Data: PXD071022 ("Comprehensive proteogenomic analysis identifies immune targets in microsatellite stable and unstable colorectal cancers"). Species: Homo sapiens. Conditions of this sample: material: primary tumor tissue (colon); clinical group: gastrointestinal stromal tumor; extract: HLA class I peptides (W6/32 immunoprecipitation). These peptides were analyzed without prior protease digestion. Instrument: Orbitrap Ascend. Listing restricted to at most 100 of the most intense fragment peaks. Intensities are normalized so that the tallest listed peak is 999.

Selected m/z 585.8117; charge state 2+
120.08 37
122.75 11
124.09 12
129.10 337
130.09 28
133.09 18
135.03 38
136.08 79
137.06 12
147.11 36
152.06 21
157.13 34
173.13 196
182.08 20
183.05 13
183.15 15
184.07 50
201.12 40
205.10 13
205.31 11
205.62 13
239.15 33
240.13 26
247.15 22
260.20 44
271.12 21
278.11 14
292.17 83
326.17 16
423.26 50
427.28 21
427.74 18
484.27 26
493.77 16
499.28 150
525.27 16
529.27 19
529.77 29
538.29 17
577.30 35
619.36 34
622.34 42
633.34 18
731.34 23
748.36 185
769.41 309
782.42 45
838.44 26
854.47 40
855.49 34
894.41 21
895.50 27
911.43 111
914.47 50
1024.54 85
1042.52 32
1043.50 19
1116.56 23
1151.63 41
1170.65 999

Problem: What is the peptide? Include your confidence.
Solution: KQYNVDYKL
Chance of being right: 0.99
Close rivals: -

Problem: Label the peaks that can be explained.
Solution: 136.08 imm. Y, 239.15 b2-H2O, 240.13 b2-NH3, 260.20 y2, 423.26 y3, 538.29 y4, 577.30 precursor-NH3²⁺, 633.34 b5, 731.34 b6-NH3, 748.36 b6, 894.41 b7-NH3, 911.43 b7, 914.47 y7, 1042.52 y8

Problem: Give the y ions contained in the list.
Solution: y2, y3, y4, y7 and y8.